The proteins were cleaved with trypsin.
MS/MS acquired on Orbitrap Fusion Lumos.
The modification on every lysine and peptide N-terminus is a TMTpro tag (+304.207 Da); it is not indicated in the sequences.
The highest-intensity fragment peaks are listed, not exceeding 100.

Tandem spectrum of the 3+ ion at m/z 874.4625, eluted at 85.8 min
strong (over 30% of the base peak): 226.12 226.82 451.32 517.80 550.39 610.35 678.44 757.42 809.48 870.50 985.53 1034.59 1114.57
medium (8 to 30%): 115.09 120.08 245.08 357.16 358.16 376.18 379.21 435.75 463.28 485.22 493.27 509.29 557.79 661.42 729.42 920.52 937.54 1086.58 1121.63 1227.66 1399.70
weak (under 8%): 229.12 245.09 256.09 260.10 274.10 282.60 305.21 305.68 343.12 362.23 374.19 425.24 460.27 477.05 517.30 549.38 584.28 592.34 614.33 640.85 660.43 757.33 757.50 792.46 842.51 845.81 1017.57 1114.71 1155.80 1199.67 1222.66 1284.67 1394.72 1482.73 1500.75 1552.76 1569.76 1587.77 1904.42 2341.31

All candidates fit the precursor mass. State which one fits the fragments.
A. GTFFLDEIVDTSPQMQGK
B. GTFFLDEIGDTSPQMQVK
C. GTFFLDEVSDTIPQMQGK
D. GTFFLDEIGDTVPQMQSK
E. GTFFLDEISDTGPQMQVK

Answer: B
Looking at matched b and y ions, we get 10 for A, 22 for B, 8 for C, 15 for D and 17 for E.

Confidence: 0.99
Peak labels: y(1) = 451.32, y(2) = 550.39, y(3) = 678.44, y(4) = 809.48, y(5) = 937.54, y(6) = 1034.59, y(6)++ = 517.80, y(7) = 1121.63, y(8) = 1222.66, y(10) = 1394.72, b(1) = 362.23, b(2) = 463.28, b(3) = 610.35, b(4) = 757.42, b(5) = 870.50, b(6) = 985.53, b(7) = 1114.57, b(8) = 1227.66, b(9) = 1284.67, b(10) = 1399.70, b(11) = 1500.75, b(12) = 1587.77, y(3)-H2O = 660.43, y(3)-NH3 = 661.42, y(4)-NH3 = 792.46, y(5)-NH3 = 920.52, y(6)-NH3 = 1017.57, y(6)-NH3++ = 509.29, b(3)-H2O = 592.34, b(11)-H2O = 1482.73, b(12)-H2O = 1569.76, a(4) = 729.42, a(5) = 842.51, a(7) = 1086.58, int. PQ = 226.12, int. LD = 229.12, int. DE = 245.08, int. GDT-H2O = 256.09, int. QM = 260.10, int. GDT = 274.10, int. PQM = 357.16, int. LDE = 358.16, int. FLD = 376.18, int. PQMQ = 485.22, int. PQMQV = 584.28, F immonium = 120.08, intact tag = 305.21